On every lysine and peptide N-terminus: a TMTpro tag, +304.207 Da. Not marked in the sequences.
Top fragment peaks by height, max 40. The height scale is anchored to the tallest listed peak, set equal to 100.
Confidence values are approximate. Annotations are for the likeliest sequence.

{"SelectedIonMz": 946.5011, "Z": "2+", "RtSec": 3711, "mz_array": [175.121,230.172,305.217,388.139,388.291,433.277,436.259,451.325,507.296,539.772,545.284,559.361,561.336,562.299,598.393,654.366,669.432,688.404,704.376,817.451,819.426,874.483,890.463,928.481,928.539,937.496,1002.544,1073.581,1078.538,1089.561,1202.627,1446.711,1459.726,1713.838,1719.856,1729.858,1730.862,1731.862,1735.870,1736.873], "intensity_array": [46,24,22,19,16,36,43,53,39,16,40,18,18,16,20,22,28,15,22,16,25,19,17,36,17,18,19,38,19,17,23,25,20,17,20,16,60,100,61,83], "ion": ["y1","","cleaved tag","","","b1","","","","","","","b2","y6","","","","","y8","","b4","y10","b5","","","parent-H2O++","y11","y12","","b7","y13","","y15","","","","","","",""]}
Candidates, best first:
* QQEEAQAVAAASAASR, 99%
PTMs: only the fixed ones | Elemental formula: C71[13C]7H131N23[15N]2O29 | Calculated mass: 1890.9720 Da | Explained intensity: 30% | Backbone bonds with an ion: 10 of 15 | Species: Mus musculus | Residues whose order the peaks leave open: A11-S15

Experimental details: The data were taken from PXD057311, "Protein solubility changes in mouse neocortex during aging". Sample organism: Mus musculus. Digested with trypsin. The peptide ions were fragmented by HCD; the mass spectrometer was Orbitrap Exploris 480.